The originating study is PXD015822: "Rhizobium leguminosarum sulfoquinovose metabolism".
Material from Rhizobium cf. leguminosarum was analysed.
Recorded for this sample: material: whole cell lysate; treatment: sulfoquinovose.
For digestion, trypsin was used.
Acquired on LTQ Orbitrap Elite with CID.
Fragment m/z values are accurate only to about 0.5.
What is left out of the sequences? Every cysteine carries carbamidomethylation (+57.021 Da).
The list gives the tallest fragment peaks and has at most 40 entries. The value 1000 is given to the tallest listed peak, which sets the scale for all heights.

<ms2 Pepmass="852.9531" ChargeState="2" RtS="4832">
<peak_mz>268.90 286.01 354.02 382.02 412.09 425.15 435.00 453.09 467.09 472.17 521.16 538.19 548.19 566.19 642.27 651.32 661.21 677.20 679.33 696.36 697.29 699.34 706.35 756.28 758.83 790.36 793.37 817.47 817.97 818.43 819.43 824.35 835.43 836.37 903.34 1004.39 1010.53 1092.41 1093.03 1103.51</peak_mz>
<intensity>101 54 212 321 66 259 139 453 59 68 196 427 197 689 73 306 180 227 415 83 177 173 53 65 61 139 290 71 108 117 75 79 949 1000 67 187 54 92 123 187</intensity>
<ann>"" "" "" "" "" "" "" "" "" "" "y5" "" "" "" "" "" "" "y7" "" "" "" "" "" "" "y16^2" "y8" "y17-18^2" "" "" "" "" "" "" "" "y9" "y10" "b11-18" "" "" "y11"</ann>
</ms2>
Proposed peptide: TSIGSGVVTLIGVSDDGK, very likely, 90%
Modifications: none | Monoisotopic mass: 1703.8941 Da | Precursor error: -1.5 ppm | Explained intensity: 16% | Measured neutral mass: 1703.892 Da